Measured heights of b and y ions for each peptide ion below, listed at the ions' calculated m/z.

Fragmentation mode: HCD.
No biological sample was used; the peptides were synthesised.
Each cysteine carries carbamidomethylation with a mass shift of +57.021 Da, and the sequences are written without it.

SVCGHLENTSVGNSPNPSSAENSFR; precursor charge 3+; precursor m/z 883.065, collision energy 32
175.119 55 y1
187.108 56 b2
322.187 19 y2
347.138 12 b3
409.219 55 y3
497.733 259 y9²⁺
499.722 23 b9²⁺
523.262 102 y4
541.219 85 b5
543.238 26 b10²⁺
554.755 33 y10²⁺
603.281 150 y11²⁺
621.283 18 b12²⁺
646.797 62 y12²⁺
652.305 111 y5
654.303 138 b6
678.304 10 b13²⁺
703.818 16 y13²⁺
721.820 94 b14²⁺
723.342 121 y6
783.345 133 b7
810.374 241 y7
897.388 254 b8
897.406 254 y8
994.459 999 y9
997.446 16 y19²⁺
998.436 102 b9
998.445 102 b20²⁺
1085.468 109 b10
1108.502 139 y10
1184.536 105 b11
1205.555 673 y11
1241.558 82 b12
1292.587 68 y12
1355.601 76 b13
1406.630 41 y13
1442.633 91 b14
1463.651 73 y14
1562.719 11 y15
1653.729 13 b16

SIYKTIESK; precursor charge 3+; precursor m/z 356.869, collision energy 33
147.113 413 y1
201.123 157 b2
234.145 999 y2
353.211 124 y6²⁺
353.710 33 b6²⁺
363.187 454 y3
364.187 69 b3
418.232 26 b7²⁺
434.742 73 y7²⁺
476.271 248 y4
577.319 919 y5
593.329 28 b5
705.414 299 y6
706.413 83 b6
868.477 27 y7

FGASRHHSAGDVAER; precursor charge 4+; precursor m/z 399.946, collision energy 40
175.119 736 y1
205.097 101 b2
304.162 490 y2
323.661 53 y6²⁺
375.199 999 y3
397.196 176 b7²⁺
402.696 82 y8²⁺
440.712 140 b8²⁺
441.217 99 y12³⁺
474.267 186 y4
476.231 43 b9²⁺
504.742 105 b10²⁺
519.267 183 b5
562.255 302 b11²⁺
589.294 42 y5
646.315 166 y6
656.326 248 b6
717.353 110 y7
793.385 61 b7
804.385 94 y8

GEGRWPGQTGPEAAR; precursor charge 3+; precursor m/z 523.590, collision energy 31
175.119 151 y1
187.071 270 b2
246.156 59 y2
272.148 564 y5²⁺
300.659 109 y6²⁺
317.193 263 y3
342.167 129 b6²⁺
351.182 71 y7²⁺
370.677 85 b7²⁺
400.194 251 b4
434.707 123 b8²⁺
446.236 213 y4
485.230 61 b9²⁺
492.249 62 y10²⁺
513.741 28 b10²⁺
543.289 986 y5
586.273 291 b5
600.310 999 y6
683.326 430 b6
691.850 809 y13²⁺
701.358 875 y7
740.347 342 b7
829.416 85 y8
868.406 297 b8
886.438 125 y9
969.454 76 b9
983.490 21 y10
1026.475 76 b10

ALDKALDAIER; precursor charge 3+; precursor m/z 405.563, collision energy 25
175.119 130 y1
185.128 221 b2
209.126 54 y3²⁺
244.645 36 y4²⁺
300.155 27 b3
302.158 15 y5²⁺
304.162 457 y2
364.203 36 b7²⁺
417.246 407 y3
428.250 136 b4
458.267 246 y8²⁺
488.283 430 y4
499.287 142 b5
515.780 999 y9²⁺
572.322 371 y10²⁺
603.310 469 y5
612.372 66 b6
716.394 322 y6
727.398 179 b7
787.431 568 y7
798.436 108 b8
915.526 7 y8